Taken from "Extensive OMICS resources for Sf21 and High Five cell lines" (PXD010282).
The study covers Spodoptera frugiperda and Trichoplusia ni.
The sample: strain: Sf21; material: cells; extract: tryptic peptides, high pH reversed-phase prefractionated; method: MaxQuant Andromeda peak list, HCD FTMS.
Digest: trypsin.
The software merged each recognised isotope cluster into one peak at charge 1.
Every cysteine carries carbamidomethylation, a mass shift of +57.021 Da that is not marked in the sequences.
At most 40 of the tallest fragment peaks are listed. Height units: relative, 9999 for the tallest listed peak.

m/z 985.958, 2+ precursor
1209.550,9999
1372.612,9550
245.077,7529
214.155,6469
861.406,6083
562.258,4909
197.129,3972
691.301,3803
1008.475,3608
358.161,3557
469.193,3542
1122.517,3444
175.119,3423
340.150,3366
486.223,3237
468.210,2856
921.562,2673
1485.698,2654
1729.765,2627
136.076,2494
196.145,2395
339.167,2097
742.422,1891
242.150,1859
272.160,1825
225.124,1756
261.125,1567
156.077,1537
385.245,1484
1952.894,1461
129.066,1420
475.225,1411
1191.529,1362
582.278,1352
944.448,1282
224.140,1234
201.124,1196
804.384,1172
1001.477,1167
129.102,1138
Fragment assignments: 136.076: imm. Y, 175.119: y1, 214.155: a2, 224.140: b2-H2O, 225.124: b2-NH3, 242.150: b2, 245.077: int(DE), 339.167: b3-H2O, 340.150: b3-NH3, 358.161: int(IDE), 468.210: b4-H2O, 469.193: b4-NH3, 475.225: y4, 486.223: b4, 562.258: y5, 582.278: b5-NH3, 691.301: y6, 804.384: y7, 861.406: y8, 1008.475: y9, 1122.517: y10, 1191.529: y11-H2O, 1209.550: y11, 1372.612: y12, 1485.698: y13, 1729.765: y15
Best candidate: QIDELYSNFGIESGNER
Confidence: 0.99
Chemical formula: C84H127N23O32 | Monoisotopic mass: 1969.9017 Da | Intensity explained: 79% | Backbone bonds with an ion: 12 of 16 | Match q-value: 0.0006 | Protein: Nuclear cap-binding protein subunit 3 (LOC118266595, A0A9R0D0F9) | Residues: 74-90 | Protein's organism: Spodoptera frugiperda | Residues the ladder does not order: Q1-I2, D3-E4, G14-E16